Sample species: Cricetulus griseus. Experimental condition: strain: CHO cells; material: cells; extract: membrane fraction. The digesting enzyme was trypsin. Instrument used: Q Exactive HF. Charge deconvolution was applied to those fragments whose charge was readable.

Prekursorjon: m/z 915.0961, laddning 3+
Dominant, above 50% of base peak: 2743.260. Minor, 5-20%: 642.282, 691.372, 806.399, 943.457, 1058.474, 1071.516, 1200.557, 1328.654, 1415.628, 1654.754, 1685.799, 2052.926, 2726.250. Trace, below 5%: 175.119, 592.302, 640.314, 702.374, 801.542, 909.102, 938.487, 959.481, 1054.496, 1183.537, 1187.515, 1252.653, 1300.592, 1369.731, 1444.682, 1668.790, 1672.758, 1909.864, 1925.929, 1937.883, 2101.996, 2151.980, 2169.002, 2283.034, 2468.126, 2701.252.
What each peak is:
* 2743.260 = precursor
* 1328.654 = y11
* 1415.628 = b13
* 1058.474 = b10
* 691.372 = y6
* 806.399 = y7
* 1200.557 = y10
* 2052.926 = b18
* 1071.516 = y9
* 1654.754 = b15-H2O
* 1685.799 = y14
* 642.282 = b6
* 1187.515 = b11
* 1937.883 = b17
* 1672.758 = b15
* 592.302 = y5
* 2151.980 = b19
* 2101.996 = y18
* 909.102 = precursor-H2O+++
* 1300.592 = b12
* 175.119 = y1
* 1183.537 = y10-NH3
* 1054.496 = y9-NH3
* 1668.790 = y14-NH3
* 2468.126 = b22
Sequence: SGPREDLSTDELDKEQHDVTNTTR
P(correct): 0.99
Next best: none found
Modifications: none
Elemental formula: C110H179N35O47
Calculated monoisotopic mass: 2742.2693 Da
Precursor mass error: -1.0 ppm
Backbone bonds with an ion: 12 of 23
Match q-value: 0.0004
Protein: E3 UFM1-protein ligase 1 (Ufl1, A0A8C2LM00)
Location: 745-768
Taxon: Cricetulus griseus
Stretches of unproven order: S1-D6, L7-D10, Q16-H17, T20-T22